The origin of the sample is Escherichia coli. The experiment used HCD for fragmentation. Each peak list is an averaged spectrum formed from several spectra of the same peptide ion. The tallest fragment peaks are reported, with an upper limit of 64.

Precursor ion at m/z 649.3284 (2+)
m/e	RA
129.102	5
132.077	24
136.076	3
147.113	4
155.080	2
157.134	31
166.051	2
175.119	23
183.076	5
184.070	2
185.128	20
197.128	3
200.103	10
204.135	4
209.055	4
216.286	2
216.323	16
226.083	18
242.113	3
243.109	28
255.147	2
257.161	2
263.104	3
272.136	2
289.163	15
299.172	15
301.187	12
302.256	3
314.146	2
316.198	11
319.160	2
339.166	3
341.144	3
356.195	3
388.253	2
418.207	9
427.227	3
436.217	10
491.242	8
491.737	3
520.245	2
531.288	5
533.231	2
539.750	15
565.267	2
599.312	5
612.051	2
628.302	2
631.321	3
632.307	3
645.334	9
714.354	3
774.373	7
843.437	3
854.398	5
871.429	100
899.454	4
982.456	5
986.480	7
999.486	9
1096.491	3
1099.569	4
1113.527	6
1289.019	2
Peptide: ALNQPENIENR, firm, 99%
Modifications: none
Chemical formula: C53H88N18O20
Theoretical neutral mass: 1296.6422 Da
Backbone bonds with an ion: 9 of 10
From protein: Penicillin-binding protein activator LpoA (lpoA, P45464)
Location: 406-416
Organism: Escherichia coli
Order not shown by the fragments: A1-L2
Assignments:
m/z 175.119: y1
m/z 289.163: y2
m/z 418.207: y3
m/z 531.288: y4
m/z 645.334: y5
m/z 774.373: y6
m/z 871.429: y7
m/z 436.217: y7++
m/z 999.486: y8
m/z 1113.527: y9
m/z 185.128: b2
m/z 299.172: b3
m/z 427.227: b4
m/z 272.136: y2-NH3
m/z 628.302: y5-NH3
m/z 854.398: y7-NH3
m/z 982.456: y8-NH3
m/z 491.242: y8-H2O++
m/z 491.737: y8-NH3++
m/z 1096.491: y9-NH3
m/z 157.134: a2
m/z 243.109: internal NQ
m/z 341.144: internal PEN
m/z 356.195: internal LNQ